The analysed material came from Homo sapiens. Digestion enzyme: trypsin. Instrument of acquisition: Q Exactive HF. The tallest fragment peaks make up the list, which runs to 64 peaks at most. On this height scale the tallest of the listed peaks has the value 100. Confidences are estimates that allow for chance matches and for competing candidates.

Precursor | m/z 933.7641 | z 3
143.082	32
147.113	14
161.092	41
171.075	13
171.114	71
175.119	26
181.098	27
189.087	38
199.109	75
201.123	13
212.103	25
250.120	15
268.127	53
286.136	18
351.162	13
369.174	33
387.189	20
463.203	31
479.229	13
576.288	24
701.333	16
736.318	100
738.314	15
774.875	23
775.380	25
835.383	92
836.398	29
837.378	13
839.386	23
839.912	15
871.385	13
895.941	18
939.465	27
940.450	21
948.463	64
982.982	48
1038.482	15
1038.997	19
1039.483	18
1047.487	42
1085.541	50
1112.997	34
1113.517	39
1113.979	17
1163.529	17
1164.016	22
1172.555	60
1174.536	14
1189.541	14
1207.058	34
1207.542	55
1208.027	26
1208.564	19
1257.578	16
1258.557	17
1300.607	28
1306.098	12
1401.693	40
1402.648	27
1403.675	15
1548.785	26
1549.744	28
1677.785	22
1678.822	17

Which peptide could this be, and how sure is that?
STPTSTMESSLEFTQSHLVC(cam)LC(cam)QR (0.99)

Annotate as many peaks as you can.
y5 at 736.318 | y6 at 835.383 | internal-TP at 199.109 | internal-TP-CO at 171.114 | y7 at 948.463 | y9 at 1172.555 | b3-H2O at 268.127 | y8 at 1085.541 | y16++ at 982.982 | y17++ at 1047.487 | a2 at 161.092 | y11 at 1401.693 | b2 at 189.087 | y20++ at 1207.058 | y18++ at 1112.997 | b4-H2O at 369.174 | y3 at 463.203 | y10 at 1300.607 | y15++ at 939.465 | internal-TP-H2O at 181.098 | y1 at 175.119 | y12++ 13C at 775.380 | y4 at 576.288 | y12++ at 774.875 | y13++ at 839.386 | y13 at 1677.785 | b4 at 387.189 | y17-NH3++ at 1038.997 | y14++ at 895.941 | b3 at 286.136 | y19++ at 1163.529 | y21++ at 1257.578 | y11++ at 701.333 | y17-H2O++ at 1038.482 | internal-SL at 201.123 | b2-H2O at 171.075 | y22++ at 1306.098